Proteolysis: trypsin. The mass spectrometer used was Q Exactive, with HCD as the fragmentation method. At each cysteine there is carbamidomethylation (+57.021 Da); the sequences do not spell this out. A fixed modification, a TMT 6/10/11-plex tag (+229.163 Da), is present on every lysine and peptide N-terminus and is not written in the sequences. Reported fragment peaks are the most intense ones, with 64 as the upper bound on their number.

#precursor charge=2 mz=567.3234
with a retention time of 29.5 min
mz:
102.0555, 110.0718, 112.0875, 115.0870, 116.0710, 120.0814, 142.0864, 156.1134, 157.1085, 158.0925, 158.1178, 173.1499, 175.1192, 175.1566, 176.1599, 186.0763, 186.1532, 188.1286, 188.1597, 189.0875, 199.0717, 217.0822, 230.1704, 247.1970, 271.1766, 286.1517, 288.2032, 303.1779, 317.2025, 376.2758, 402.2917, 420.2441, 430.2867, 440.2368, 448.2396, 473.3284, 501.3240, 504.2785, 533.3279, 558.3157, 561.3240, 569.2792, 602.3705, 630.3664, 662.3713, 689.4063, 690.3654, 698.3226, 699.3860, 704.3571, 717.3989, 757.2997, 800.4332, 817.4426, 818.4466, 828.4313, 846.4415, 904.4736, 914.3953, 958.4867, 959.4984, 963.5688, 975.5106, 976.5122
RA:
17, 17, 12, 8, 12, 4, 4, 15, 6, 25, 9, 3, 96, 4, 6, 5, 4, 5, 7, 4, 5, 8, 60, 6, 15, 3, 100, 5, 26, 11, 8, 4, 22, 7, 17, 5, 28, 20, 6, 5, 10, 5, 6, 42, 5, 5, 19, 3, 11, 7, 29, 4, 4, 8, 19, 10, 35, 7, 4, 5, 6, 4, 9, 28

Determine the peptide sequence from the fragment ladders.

Neutral precursor mass: 1132.632 Da, from m/z 567.3234 at charge 2+.

y ions read from the C-terminal end; the starting point is water plus a proton (19.018):
y1 175.1192: +156.1014 = R
y2 288.2032: +113.0840 = L/I
y4 504.2785: +216.0753 = possibly D + T, or E + S (order not shown)
y6 704.3571: +200.0786 = possibly A + E (order not shown)
y7 817.4426: +113.0855 = L/I
Last y -> MH+ (whole peptide): 316.20 = S with the terminal +229.16

The b-ion series, read from the N-terminus, with a start of 1.007 (one proton):
b1 317.2025: +316.1952 = S with the terminal +229.16
b2 430.2867: +113.0842 = L/I
b3 501.3240: +71.0373 = A
b4 630.3664: +129.0424 = E
b5 717.3989: +87.0325 = S
b6 846.4415: +129.0426 = E
MH+ - H2O - last b ion: 269.19 = possibly L/I + R (order not shown)

The matched peptide reads SLAESELR and has a calculated mass of 1132.629 Da. These steps cannot tell L from I.

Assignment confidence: high, 99%
Interpreted peaks: 175.1192 = y1, 288.2032 = y2, 504.2785 = y4, 704.3571 = y6, 817.4426 = y7, 317.2025 = b1, 430.2867 = b2, 501.3240 = b3, 630.3664 = b4, 717.3989 = b5, 846.4415 = b6, 157.1085 = y1-H2O, 158.0925 = y1-NH3, 271.1766 = y2-NH3, 699.3860 = b5-H2O, 828.4313 = b6-H2O, 402.2917 = a2, 473.3284 = a3, 602.3705 = a4, 689.4063 = a5, 818.4466 = a6, 558.3157 = precursor-H2O^2+, 189.0875 = internal ES-CO, 199.0717 = internal ES-H2O, 217.0822 = internal ES, 102.0555 = immonium E, 112.0875 = immonium R-NH3, 230.1704 = tag ion